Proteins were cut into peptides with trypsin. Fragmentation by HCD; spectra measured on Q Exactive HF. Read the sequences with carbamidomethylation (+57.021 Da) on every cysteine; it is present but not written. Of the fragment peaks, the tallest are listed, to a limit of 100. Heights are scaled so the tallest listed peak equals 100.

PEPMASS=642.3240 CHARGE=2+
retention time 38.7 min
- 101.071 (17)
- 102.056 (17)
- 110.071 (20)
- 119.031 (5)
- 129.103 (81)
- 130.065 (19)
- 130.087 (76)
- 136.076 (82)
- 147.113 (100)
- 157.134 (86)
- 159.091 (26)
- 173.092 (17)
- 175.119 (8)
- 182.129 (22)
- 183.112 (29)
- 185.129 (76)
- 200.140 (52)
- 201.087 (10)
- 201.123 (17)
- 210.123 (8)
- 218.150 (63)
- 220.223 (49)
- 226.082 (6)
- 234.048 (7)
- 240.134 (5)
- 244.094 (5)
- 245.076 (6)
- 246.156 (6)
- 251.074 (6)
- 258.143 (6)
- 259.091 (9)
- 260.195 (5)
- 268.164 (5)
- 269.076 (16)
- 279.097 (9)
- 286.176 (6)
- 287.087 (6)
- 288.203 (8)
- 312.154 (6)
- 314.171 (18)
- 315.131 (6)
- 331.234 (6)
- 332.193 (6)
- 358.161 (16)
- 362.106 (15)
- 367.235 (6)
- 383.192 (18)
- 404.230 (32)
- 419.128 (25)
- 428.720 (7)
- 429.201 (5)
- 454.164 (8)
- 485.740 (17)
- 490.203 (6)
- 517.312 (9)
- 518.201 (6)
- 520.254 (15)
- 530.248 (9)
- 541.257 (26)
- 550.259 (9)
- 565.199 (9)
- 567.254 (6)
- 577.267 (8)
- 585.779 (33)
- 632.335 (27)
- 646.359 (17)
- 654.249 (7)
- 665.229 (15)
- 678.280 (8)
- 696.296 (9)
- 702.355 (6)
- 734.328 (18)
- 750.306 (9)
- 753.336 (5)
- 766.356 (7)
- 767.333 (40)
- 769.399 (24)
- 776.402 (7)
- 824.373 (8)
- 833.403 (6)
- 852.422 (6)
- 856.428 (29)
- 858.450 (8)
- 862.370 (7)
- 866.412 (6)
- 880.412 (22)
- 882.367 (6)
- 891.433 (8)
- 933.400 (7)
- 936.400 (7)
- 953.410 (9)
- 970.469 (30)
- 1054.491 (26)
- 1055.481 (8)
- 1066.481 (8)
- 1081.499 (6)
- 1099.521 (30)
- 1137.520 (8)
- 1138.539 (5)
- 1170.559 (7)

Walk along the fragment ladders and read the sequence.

The precursor ion at m/z 642.3240 carries charge 2+, so its neutral mass is 1282.633 Da.

With water plus a proton (19.018) as the starting point, the y ladder from the C-terminus reads:
y1 147.113: +128.095 = K
y2 218.150: +71.037 = A
y3 404.230: +186.080 = W
y4 517.312: +113.082 = L/I
y5 632.335: +115.023 = D
y6 769.399: +137.064 = H
y7 856.428: +87.029 = S
y8 970.469: +114.041 = N
y9 1099.521: +129.052 = E
y10 1170.559: +71.038 = A
Between the last y ion and the whole peptide (MH+): 113.08 = L/I

The b-ion series, read from the N-terminus, with a start of 1.007 (one proton):
b2 185.129: +184.122 = a gap that may be A + L/I (this step gives no order)
b3 314.171: +129.042 = E
b ion 767.333: +453.162 = a gap that this step does not resolve
b ion 880.412: +113.079 = L/I
b ion 1066.481: +186.069 = W
b ion 1137.520: +71.039 = A
The whole peptide (MH+ - H2O) lies 128.11 above the last b ion, matching K

The peptide that matches is LAENSHDIWAK, with a calculated mass of 1282.631 Da. These steps cannot tell L from I.

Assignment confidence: 99%
Identified fragments: y1 = 147.113 | y2 = 218.150 | y3 = 404.230 | y4 = 517.312 | y5 = 632.335 | y6 = 769.399 | y7 = 856.428 | y7++ = 428.720 | y8 = 970.469 | y8++ = 485.740 | y9 = 1099.521 | y9++ = 550.259 | y10 = 1170.559 | y10++ = 585.779 | b2 = 185.129 | b3 = 314.171 | b7 = 767.333 | b8 = 880.412 | b9 = 1066.481 | b10 = 1137.520 | y1-H2O = 129.103 | y1-NH3 = 130.087 | y2-H2O = 200.140 | y2-NH3 = 201.123 | y9-H2O = 1081.499 | y9-H2O++ = 541.257 | y10-NH3++ = 577.267 | b7-NH3 = 750.306 | a2 = 157.134 | a3 = 286.176 | a8 = 852.422 | AE-CO internal = 173.092 | AE internal = 201.087 | EN-H2O internal = 226.082 | EN internal = 244.094 | AEN internal = 315.131 | NSHD internal = 454.164 | Imm-E = 102.056 | Imm-H = 110.071 | Imm-W = 159.091